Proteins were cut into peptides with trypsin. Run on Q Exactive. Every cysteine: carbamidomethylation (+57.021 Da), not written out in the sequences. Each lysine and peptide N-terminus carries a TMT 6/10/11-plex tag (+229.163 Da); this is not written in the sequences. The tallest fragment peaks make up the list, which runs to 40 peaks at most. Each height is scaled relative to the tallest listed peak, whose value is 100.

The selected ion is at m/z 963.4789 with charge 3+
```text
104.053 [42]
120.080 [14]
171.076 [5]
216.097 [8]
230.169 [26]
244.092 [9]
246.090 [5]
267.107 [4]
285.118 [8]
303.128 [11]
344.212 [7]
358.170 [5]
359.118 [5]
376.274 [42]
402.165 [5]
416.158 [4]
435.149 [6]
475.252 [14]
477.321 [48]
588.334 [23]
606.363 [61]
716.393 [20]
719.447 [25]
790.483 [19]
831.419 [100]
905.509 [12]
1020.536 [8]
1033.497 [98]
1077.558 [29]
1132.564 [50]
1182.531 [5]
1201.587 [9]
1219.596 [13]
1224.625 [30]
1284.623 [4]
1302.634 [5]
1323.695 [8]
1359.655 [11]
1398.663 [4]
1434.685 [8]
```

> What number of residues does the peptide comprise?
The peptide has 23 residues.

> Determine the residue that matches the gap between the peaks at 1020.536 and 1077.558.
A difference of 57.022 is observed; it matches glycine (G), residue mass 57.021.

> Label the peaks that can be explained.
y1 +K 376.274, y2 +T 477.321, y3 +E 606.363, y4 +I 719.447, y5 +A 790.483, y6 +D 905.509, y7 +D 1020.536, y8 +G 1077.558, y9 +F 1224.625, y10 +V 1323.695, b1 +N 344.212, b2 +M 475.252, b3 +L 588.334, b4 +Q 716.393, b5 +D 831.419, b7 +MA 1033.497, b8 +V 1132.564, b9 +S 1219.596, b12 +TGG 1434.685, b9-H2O 1201.587, b10-H2O 1302.634, b11-H2O 1359.655, internal TGG 216.097, internal QD 244.092, internal GGM 246.090, internal STGG 303.128, internal GDDA 359.118, internal FGDD 435.149, imm(M) 104.053, imm(F) 120.080, cleaved tag 230.169

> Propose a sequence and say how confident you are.
NMLQDMAVSTGGMVFGDDAIETK (confident, 99%)